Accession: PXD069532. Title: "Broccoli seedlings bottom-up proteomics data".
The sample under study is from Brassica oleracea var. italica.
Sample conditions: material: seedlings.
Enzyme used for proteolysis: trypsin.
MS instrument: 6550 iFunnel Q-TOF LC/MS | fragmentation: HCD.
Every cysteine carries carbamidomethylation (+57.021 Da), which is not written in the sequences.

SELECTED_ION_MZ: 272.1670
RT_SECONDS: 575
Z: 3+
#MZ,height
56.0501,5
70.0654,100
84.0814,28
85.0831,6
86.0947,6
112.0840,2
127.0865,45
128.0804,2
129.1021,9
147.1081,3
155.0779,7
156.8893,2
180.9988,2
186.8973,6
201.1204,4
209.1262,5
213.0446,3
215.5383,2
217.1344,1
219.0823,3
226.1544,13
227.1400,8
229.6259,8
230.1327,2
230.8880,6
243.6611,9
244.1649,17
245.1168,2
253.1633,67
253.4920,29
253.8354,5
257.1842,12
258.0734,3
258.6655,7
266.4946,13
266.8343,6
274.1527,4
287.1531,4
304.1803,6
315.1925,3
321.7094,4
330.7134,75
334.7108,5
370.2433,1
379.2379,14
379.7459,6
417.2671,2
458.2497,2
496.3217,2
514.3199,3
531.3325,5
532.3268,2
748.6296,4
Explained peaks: y2 +PK = 244.16 | y5 2+ +FRI = 330.71 | y6 2+ +P = 379.24 | y6 3+ = 253.16 | b4 = 458.25 | b4 2+ = 229.63 | y1-H2O = 129.10 | y2-H2O = 226.15 | y2-NH3 = 227.14 | y4-NH3 = 496.32 | a2 = 127.09 | a3 = 274.15 | precursor-NH3 3+ = 266.49 | imm(P) = 70.07 | imm(K-NH3) = 84.08 | imm(L/I) = 86.09 | imm(K-NH3) isotope = 85.08
Shortlist:
* GPFRIPK (probable, 95%)
Calculated mass: 813.4861 Da; Cleavages seen: 4 of 6; Neutral mass: 813.479 Da; Cleavage: one end was not made by the enzyme; Order not fixed by the main ion series: F3-R4, P6-K7